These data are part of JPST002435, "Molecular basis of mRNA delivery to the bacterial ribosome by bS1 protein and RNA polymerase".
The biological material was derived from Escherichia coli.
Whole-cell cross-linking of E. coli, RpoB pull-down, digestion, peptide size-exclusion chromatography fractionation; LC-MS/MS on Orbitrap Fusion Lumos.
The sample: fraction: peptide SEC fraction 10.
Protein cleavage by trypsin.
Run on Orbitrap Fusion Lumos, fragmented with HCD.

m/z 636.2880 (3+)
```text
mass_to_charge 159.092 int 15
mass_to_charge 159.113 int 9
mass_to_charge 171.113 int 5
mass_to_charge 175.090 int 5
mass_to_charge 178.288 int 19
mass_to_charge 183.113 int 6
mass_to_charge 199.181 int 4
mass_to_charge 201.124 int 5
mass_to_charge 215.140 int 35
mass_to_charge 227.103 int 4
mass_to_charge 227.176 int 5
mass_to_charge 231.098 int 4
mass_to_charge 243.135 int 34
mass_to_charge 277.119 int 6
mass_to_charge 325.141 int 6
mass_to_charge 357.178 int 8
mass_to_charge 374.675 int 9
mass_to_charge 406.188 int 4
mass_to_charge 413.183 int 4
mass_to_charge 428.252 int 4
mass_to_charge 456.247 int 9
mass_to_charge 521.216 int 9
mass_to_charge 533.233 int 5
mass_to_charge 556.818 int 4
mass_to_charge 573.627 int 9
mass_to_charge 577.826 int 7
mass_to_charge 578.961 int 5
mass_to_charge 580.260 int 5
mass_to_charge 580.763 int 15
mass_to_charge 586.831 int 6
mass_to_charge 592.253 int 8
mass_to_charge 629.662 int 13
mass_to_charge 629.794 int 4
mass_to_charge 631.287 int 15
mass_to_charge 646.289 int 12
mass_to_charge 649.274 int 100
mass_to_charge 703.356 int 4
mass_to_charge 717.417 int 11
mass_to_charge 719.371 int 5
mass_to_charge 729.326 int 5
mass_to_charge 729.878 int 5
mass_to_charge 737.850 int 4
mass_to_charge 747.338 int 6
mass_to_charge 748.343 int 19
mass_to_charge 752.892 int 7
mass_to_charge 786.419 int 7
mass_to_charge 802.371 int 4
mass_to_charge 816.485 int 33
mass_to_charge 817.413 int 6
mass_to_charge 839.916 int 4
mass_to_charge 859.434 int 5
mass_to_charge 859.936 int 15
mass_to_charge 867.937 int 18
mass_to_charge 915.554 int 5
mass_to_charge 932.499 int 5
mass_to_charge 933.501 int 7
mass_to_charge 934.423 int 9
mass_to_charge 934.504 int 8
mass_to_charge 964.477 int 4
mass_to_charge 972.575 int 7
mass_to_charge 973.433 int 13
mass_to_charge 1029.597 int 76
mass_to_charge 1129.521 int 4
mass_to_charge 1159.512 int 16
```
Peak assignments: 406.188 is y3; 521.216 is y4; 592.253 is y5; 649.274 is y6; 325.141 is y6²⁺; 748.343 is y7; 374.675 is y7²⁺; 934.423 is y8; 580.763 is y10²⁺; 631.287 is y11²⁺; 646.289 is b6; 747.338 is b7; 973.433 is b9; 1159.512 is b10; 729.326 is b7-H2O; 175.090 is a2; 357.178 is DLQ internal; 413.183 is PEW internal; 159.092 is imm. W
Proposed sequence: AMSDLQTPEWVGADC[Carbamidomethyl]AR
ID confidence: 99%
Modifications: carbamidomethylation on C15 | Chemical formula: C79H123N23O28S2 | Error: +3.8 ppm | Bond coverage: 8 of 16 | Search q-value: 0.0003 | Source protein: Metalloprotease PmbA (pmbA, P0AFK1) | Residues: 212-228 | Taxon: Escherichia coli | Residues the ladder does not order: A1-Q6, P8-E9, C15-R17